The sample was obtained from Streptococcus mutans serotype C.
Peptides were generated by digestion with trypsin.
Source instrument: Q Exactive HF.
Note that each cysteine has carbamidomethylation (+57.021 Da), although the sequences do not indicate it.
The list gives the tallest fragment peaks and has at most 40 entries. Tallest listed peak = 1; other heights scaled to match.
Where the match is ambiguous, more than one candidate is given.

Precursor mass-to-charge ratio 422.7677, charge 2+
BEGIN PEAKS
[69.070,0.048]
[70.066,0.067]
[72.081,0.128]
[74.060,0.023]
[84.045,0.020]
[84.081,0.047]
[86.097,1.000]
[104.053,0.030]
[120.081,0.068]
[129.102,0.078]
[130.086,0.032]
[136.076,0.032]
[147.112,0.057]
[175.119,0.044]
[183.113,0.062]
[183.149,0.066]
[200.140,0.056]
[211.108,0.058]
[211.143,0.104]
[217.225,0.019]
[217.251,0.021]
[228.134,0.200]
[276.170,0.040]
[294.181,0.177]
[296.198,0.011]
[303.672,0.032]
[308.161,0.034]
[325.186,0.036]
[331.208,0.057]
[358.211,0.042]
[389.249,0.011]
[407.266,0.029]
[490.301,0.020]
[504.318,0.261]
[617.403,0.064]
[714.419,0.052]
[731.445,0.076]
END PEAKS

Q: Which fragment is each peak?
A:
| m/z | ion |
|---|---|
| 70.07 | imm P |
| 84.08 | imm K-NH3 |
| 86.10 | imm L/I |
| 120.08 | imm F |
| 129.10 | y1-H2O |
| 130.09 | y1-NH3 |
| 147.11 | y1 |
| 183.15 | int LP-CO |
| 200.14 | a2 |
| 211.11 | b2-NH3 |
| 211.14 | int LP |
| 228.13 | b2 |
| 276.17 | y2-H2O |
| 294.18 | y2 |
| 325.19 | int NLP |
| 358.21 | int PIF |
| 407.27 | y3 |
| 504.32 | y4 |
| 617.40 | y5 |
| 714.42 | y6-NH3 |
| 731.45 | y6 |

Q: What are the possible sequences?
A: INLPIFK, confident, 99%

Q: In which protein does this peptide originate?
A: Sortase (srtA, Q7WT43), residues 103 to 109 (other genes whose proteins hold it: 25).

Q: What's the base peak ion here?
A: The identity of the m/z 86.097 peak is imm L/I: the immonium ion of leucine or isoleucine.